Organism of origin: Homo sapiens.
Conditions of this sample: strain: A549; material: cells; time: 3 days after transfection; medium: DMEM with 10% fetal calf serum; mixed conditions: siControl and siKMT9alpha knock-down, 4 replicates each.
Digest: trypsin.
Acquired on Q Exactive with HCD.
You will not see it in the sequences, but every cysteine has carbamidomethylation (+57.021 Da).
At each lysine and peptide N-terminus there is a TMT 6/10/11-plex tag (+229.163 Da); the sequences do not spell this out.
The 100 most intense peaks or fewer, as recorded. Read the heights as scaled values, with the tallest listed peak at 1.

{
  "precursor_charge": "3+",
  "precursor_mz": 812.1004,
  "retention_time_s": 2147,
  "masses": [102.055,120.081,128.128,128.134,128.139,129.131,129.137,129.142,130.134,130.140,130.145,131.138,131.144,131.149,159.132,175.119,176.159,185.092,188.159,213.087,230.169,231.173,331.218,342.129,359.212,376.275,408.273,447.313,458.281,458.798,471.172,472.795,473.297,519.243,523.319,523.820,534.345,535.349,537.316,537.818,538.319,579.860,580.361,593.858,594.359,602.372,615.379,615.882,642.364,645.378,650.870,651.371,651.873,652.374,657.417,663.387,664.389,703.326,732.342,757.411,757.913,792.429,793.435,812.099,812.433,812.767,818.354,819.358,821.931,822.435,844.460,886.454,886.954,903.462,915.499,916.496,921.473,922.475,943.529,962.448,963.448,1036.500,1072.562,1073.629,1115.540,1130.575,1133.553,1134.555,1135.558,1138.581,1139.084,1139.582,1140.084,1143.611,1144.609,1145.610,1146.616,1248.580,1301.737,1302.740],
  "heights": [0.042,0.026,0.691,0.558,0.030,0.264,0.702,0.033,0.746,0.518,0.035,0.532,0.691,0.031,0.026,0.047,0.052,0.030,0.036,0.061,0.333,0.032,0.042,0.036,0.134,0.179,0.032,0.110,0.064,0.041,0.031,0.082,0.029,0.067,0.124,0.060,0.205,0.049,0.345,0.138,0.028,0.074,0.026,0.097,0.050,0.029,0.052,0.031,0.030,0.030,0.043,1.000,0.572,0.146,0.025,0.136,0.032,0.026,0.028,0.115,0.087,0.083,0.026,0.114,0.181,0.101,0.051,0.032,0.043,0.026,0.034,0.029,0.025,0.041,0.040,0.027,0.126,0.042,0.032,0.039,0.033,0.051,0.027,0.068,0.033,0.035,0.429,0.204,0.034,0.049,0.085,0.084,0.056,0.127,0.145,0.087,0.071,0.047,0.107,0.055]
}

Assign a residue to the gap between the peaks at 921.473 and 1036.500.
The separation is 115.027, consistent with aspartate (D) at residue mass 115.027.

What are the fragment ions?
y1 at 376.275; y2 at 447.313; y3 at 534.345; y4 at 663.387; y5 at 792.429; y6 at 921.473; y7 at 1036.500; y8 at 1133.553; y9 at 1248.580; b1 at 359.212; b2 at 458.281; b3++ at 408.273; b4++ at 472.795; b5 at 1073.629; b5++ at 537.316; b6++ at 593.858; b7 at 1301.737; b7++ at 651.371; b9++ at 757.411; b10++ at 821.931; b11++ at 886.454; y4-H2O at 645.378; y6-H2O at 903.462; y8-H2O at 1115.540; b7-H2O++ at 642.364; a1 at 331.218; p+++ at 812.099; int(DP-CO) at 185.092; int(DP) at 213.087; int(PDE) at 342.129; int(PDEE) at 471.172; E immonium at 102.055; intact tag at 230.169; tag reporter at 128.128; tag reporter at 128.134; tag reporter at 128.139; tag reporter at 129.131; tag reporter at 129.137; tag reporter at 129.142; tag reporter at 130.134; tag reporter at 130.140; tag reporter at 130.145; tag reporter at 131.138; tag reporter at 131.144; tag reporter at 131.149; intact tag 13C at 231.173; b4++ 13C at 473.297; y3 13C at 535.349; b5++ 13C at 537.818; b5++ 13C2 at 538.319; b6++ 13C at 594.359; b7++ 13C at 651.873; b7++ 13C2 at 652.374; y4 13C at 664.389; b9++ 13C at 757.913; y5 13C at 793.435; p+++ 13C at 812.433; p+++ 13C2 at 812.767; b10++ 13C at 822.435; b11++ 13C at 886.954; y6 13C at 922.475; y8 13C at 1134.555; y8 13C2 at 1135.558; b7 13C at 1302.740

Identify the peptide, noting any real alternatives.
EVKEEIDPDEEESAK
Estimated confidence: 0.99

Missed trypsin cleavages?
Yes: after K3 (1 in all).

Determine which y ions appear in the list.
y1, y2, y3, y4, y5, y6, y7, y8 and y9.

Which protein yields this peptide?
Ribosome biogenesis protein BMS1 homolog (BMS1, Q14692), residues 808 to 822.